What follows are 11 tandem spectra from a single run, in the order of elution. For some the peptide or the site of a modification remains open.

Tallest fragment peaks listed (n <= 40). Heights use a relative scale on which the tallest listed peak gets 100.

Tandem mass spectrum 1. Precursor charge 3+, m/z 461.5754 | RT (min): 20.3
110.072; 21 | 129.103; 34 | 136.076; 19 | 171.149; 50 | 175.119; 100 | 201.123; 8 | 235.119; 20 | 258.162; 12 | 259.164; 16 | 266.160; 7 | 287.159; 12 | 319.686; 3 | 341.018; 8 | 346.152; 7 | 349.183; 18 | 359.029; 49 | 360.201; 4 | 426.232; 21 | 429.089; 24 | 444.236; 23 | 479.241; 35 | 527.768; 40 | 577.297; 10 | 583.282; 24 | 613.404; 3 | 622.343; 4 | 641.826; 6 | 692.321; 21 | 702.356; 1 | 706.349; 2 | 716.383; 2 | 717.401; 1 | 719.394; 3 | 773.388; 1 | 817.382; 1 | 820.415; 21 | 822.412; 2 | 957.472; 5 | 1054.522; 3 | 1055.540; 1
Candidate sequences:
  VVEPHKDLDSSR selected as M+1 [0.99]
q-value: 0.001; Order not fixed by the main ion series: V2-E3, L8-D9
Assignments: 110.07 is H immonium | 171.15 is a_2 | 175.12 is y_1 | 235.12 is internal PH | 266.16 is internal HK | 349.18 is y_3 | 479.24 is y_8++ | 527.77 is y_9++ | 577.30 is y_5 | 583.28 is y_10-H2O++ | 641.83 is y_11++ | 692.32 is y_6 | 706.35 is internal PHKDLD | 820.42 is y_7 | 957.47 is y_8 | 1054.52 is y_9

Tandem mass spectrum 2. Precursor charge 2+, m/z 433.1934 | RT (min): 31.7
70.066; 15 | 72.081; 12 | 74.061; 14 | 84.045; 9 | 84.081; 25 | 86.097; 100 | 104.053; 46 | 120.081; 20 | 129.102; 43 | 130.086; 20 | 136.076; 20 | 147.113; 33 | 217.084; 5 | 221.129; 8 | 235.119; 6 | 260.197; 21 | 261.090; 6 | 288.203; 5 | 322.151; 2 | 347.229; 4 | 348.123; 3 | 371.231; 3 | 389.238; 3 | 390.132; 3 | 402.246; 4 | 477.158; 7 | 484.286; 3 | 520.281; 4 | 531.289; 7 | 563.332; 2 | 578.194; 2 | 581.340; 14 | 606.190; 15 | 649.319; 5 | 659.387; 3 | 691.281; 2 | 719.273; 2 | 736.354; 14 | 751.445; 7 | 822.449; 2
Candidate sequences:
  M(+15.99)S(-18.01)EMELK [0.85]
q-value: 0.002; Protein match: Protein PRRC2C (Prrc2c, Q3TLH4); Position in protein: 2607-2613; Order not fixed by the main ion series: M1-S2
Assignments: 84.05 is E-H2O immonium | 84.08 is K-NH3 immonium | 86.10 is L/I immonium | 104.05 is M immonium | 129.10 is y_1-H2O | 130.09 is y_1-NH3 | 147.11 is y_1 | 260.20 is y_2 | 261.09 is internal EM | 371.23 is y_3-H2O | 389.24 is y_3 | 390.13 is internal EME | 520.28 is y_4 | 578.19 is a_5 | 606.19 is b_5 | 649.32 is y_5 | 691.28 is a_6 | 719.27 is b_6

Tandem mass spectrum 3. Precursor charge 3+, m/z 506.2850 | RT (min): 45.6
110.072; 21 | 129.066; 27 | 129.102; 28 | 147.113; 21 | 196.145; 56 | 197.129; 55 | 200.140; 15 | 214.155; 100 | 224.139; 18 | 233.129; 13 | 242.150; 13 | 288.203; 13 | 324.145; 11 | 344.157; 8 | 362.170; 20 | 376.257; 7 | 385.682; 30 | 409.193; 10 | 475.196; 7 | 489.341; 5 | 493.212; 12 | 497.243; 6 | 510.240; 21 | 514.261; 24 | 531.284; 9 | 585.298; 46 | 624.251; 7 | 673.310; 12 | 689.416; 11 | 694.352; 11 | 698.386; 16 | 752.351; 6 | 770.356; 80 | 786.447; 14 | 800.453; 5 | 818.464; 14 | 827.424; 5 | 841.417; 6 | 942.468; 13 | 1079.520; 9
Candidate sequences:
  RELDAIEAELTKK selected as M+1 [0.99]
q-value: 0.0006; Protein match: HAUS augmin-like complex subunit 1 (Haus1, Q8BHX1); Position in protein: 260-272; Order not fixed by the main ion series: R1-D4, A8-E9, T11-K12
Assignments: 129.10 is y_1-H2O | 147.11 is y_1 | 376.26 is y_3 | 489.34 is y_4 | 497.24 is b_4-NH3 | 514.26 is b_4 | 585.30 is b_5 | 689.42 is y_6 | 698.39 is b_6 | 800.45 is y_7-H2O | 818.46 is y_7 | 827.42 is b_7

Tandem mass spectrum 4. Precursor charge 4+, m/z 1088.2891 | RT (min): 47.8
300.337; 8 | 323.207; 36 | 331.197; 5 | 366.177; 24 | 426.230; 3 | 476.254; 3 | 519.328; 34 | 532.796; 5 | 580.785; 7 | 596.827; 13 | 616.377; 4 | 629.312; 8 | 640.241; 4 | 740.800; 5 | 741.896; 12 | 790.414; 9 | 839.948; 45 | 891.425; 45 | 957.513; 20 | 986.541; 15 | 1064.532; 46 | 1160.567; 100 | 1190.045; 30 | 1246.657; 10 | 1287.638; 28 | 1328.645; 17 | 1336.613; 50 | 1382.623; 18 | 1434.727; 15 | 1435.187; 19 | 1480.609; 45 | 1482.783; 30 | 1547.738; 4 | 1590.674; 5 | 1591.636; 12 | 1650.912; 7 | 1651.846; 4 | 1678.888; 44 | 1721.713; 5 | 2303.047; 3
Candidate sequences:
  VHEPPREDTVPPKPVPPVPPPTQHLQPEGDVSQQSGGS(+79.97)PR [0.65]
  VHEPPREDTVPPKPVPPVPPPTQHLQPEGDVSQQS(+79.97)GGSPR [0.20]
Protein match: Nuclear receptor corepressor 2 (Ncor2, Q9WU42); Position in protein: 979-1018
Assignments (top candidate): 323.21 is internal PPK | 366.18 is b_3 | 519.33 is internal PPKPV | 580.79 is b_10++ | 616.38 is internal PPKPVP | 629.31 is b_11++ | 640.24 is y_6 | 740.80 is y_14++ | 741.90 is b_13++ | 790.41 is b_14++ | 839.95 is b_15++ | 891.43 is y_25+++ | 957.51 is b_26+++ | 986.54 is b_18++ | 1160.57 is b_10 | 1190.05 is y_22++ | 1246.66 is b_23++ | 1287.64 is y_25-H3PO4++ | 1336.61 is y_25++ | 1382.62 is y_14-H3PO4 | 1480.61 is y_14 | 1482.78 is b_13 | 1590.67 is y_15-H2O | 1591.64 is y_15-NH3 | 1678.89 is b_15

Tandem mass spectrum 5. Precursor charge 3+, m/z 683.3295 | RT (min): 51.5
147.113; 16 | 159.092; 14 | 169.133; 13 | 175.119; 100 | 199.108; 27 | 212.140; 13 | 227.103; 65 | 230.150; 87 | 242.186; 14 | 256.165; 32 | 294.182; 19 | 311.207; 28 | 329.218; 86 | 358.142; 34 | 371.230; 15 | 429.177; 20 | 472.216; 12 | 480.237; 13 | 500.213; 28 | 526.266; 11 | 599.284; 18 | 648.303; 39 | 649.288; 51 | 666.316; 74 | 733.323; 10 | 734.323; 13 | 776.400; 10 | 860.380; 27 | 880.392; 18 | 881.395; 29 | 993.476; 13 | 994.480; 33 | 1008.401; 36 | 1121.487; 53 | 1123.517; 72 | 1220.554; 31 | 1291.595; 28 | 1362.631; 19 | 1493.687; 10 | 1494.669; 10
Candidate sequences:
  TKVPEMAAVLCS(-18.01)H(+15.99)CGQTFK [0.40]
Assignments: 147.11 is y_1 | 212.14 is b_2-H2O | 230.15 is b_2 | 294.18 is y_2 | 311.21 is b_3-H2O | 329.22 is b_3 | 358.14 is internal PEM | 429.18 is internal PEMA | 599.28 is internal PEMAAV | 860.38 is y_16++ | 1008.40 is y_9 | 1121.49 is y_10 | 1220.55 is y_11 | 1291.60 is y_12 | 1362.63 is y_13

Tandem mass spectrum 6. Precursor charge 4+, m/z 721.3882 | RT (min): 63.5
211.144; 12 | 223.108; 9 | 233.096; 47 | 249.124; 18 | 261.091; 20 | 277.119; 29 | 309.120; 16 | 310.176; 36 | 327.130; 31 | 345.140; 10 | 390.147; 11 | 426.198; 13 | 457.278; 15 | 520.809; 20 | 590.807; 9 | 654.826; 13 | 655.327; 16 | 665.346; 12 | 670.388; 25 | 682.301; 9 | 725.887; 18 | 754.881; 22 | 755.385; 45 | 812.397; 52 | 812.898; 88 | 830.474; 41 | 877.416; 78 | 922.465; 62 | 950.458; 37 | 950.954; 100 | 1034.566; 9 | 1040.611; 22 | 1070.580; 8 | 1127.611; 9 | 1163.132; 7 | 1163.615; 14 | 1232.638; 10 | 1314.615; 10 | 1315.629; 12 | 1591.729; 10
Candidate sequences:
  ESQVIADAEVVQEQVKEETAIKPAAAK selected as M+1 [0.60]
Assignments: 327.13 is b_3-H2O | 345.14 is b_3 | 426.20 is b_4-H2O | 457.28 is y_5 | 1034.57 is y_19++ | 1127.61 is y_21++ | 1163.13 is y_22++

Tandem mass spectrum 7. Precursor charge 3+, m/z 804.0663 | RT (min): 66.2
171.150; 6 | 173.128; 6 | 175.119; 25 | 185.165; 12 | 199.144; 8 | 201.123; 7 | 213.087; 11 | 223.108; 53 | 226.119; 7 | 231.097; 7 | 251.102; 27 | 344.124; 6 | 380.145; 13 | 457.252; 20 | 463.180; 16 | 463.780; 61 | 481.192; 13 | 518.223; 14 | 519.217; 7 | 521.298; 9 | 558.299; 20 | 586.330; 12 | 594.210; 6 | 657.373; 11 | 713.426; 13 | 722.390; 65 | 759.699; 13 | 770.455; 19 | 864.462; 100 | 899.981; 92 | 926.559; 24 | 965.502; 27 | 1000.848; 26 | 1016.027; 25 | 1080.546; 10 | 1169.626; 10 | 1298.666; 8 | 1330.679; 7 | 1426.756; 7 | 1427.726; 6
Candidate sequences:
  SYETMAGAGVPFSAN(+0.98)GRPLASGIR [0.90]
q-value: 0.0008; Protein match: Metastasis-associated protein MTA2 (Mta2, Q9R190); Position in protein: 561-584; Order not fixed by the main ion series: S1-Y2, G7-V10, P11-A14, G16-R17, P18-I23
Assignments: 175.12 is y_1 | 213.09 is internal ET-H2O | 223.11 is a_2 | 231.10 is internal ET | 251.10 is b_2 | 380.15 is b_3 | 463.18 is b_4-H2O | 463.78 is y_9++ | 481.19 is b_4 | 518.22 is internal PFSAN(+0.98) | 521.30 is y_10++ | 713.43 is y_7 | 722.39 is y_14++ | 864.46 is y_18++ | 899.98 is y_19++ | 926.56 is y_9 | 965.50 is y_20++ | 1016.03 is y_21++ | 1080.55 is y_22++ | 1426.76 is y_14-NH3

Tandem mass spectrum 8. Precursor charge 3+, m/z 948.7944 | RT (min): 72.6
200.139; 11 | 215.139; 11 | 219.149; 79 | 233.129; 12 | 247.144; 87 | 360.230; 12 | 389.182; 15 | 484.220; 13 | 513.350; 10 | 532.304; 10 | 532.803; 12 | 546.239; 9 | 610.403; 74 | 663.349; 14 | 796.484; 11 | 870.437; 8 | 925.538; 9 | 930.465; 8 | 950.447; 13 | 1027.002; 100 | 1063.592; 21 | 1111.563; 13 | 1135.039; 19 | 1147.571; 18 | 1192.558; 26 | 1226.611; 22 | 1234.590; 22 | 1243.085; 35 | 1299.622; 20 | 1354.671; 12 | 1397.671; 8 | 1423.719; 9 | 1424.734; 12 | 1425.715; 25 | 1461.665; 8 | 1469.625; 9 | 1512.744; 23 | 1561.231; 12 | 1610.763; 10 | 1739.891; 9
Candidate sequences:
  VFLTDTDPSENLSAQGEDEWPPLRK [0.75]
Assignments: 200.14 is y_3-NH3++ | 215.14 is internal LT | 219.15 is a_2 | 247.14 is b_2 | 360.23 is b_3 | 513.35 is y_4 | 610.40 is y_5 | 796.48 is y_6 | 870.44 is y_15++ | 925.54 is y_7 | 1027.00 is y_18++ | 1135.04 is y_20++ | 1192.56 is y_21++ | 1226.61 is y_10 | 1243.09 is y_22++ | 1299.62 is y_23++ | 1354.67 is y_11 | 1425.72 is y_12 | 1512.74 is y_13 | 1739.89 is y_15

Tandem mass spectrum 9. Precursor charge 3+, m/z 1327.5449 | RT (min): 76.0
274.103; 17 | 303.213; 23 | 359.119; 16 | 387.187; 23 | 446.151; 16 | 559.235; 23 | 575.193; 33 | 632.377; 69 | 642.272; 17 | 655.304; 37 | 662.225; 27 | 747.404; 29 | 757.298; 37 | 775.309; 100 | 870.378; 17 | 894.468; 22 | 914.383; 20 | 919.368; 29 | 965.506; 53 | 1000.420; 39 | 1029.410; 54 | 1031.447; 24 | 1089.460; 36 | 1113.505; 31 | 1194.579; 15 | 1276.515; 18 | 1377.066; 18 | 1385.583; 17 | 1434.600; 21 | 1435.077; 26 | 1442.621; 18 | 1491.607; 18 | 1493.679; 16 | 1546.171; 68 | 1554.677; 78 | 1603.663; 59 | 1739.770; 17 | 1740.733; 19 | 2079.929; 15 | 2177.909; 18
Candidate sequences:
  LSGEGDTDPGALSNDGSDDGPSVMDETS(+79.97)NDAFDSLERK [0.70]
  LSGEGDTDPGALSNDGSDDGPSVMDET(+79.97)SNDAFDSLERK [0.20]
Assignments (top candidate): 274.10 is internal SGE | 303.21 is y_2 | 359.12 is internal GEGD | 387.19 is b_4 | 559.24 is b_6 | 632.38 is y_5 | 642.27 is b_7-H2O | 747.40 is y_6 | 757.30 is b_8-H2O | 775.31 is b_8 | 870.38 is y_15-H3PO4++ | 894.47 is y_7 | 919.37 is y_15++ | 965.51 is y_8 | 1000.42 is b_11 | 1089.46 is y_19++ | 1113.51 is b_12 | 1194.58 is y_10 | 1276.52 is y_23++ | 1385.58 is y_26-H3PO4++ | 1493.68 is y_13-H3PO4 | 1554.68 is y_30-H3PO4++ | 1603.66 is y_30++ | 1739.77 is y_15-H3PO4 | 2079.93 is y_19-H3PO4 | 2177.91 is y_19

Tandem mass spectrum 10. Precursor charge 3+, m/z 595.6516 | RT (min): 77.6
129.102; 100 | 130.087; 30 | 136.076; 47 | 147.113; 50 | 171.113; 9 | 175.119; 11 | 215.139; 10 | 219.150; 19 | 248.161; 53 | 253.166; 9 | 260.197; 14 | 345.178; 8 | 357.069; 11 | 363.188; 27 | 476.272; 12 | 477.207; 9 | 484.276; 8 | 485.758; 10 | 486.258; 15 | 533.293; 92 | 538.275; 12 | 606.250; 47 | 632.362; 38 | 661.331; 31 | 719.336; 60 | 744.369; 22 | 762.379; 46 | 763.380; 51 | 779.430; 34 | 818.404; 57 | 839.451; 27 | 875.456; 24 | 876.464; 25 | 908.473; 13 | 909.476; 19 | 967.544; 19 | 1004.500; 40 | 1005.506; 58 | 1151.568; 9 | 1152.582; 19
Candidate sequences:
  (+27.99)-RYEEIVKEVSTYIK [0.80]
Assignments: 129.10 is y_1-H2O | 130.09 is y_1-NH3 | 136.08 is Y immonium | 147.11 is y_1 | 260.20 is y_2 | 477.21 is b_3 | 484.28 is y_8++ | 538.28 is b_8++ | 606.25 is b_4 | 719.34 is b_5 | 763.38 is b_12++ | 818.40 is b_6 | 839.45 is y_7 | 967.54 is y_8

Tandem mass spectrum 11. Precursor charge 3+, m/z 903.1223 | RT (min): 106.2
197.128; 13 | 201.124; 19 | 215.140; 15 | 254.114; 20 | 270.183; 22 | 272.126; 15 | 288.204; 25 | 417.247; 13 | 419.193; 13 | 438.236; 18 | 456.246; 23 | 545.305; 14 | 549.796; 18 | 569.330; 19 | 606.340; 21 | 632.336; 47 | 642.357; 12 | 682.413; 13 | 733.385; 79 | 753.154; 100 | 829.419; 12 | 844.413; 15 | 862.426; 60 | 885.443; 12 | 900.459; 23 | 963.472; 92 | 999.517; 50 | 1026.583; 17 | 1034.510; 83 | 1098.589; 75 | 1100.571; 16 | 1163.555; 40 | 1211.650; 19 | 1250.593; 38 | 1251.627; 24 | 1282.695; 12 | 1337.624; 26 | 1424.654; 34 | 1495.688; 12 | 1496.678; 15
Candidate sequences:
  LGVADIIDCVVLASSSEATETSQELR selected as M+1 [0.99]
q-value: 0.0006; Protein match: NFATC2-interacting protein (Nfatc2ip, O09130); Position in protein: 317-342; Order not fixed by the main ion series: L1-V3, A4-D5, D8-C9, L25-R26
Assignments: 270.18 is b_3 | 288.20 is y_2 | 417.25 is y_3 | 438.24 is b_5-H2O | 456.25 is b_5 | 545.31 is y_4 | 569.33 is b_6 | 632.34 is y_5 | 682.41 is b_7 | 733.39 is y_6 | 844.41 is y_7-H2O | 862.43 is y_7 | 900.46 is b_9 | 963.47 is y_8 | 999.52 is b_10 | 1034.51 is y_9 | 1098.59 is b_11 | 1163.56 is y_10 | 1250.59 is y_11 | 1282.70 is b_13 | 1337.62 is y_12 | 1424.65 is y_13 | 1495.69 is y_14

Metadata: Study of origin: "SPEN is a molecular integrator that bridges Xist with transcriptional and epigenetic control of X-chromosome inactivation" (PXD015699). The sample was taken from Mus musculus. Conditions of this sample: material: nuclear extract; extract: GFP-trap immunoprecipitate. Protease: trypsin. Spectra were acquired by HCD fragmentation; the instrument was Q Exactive HF-X.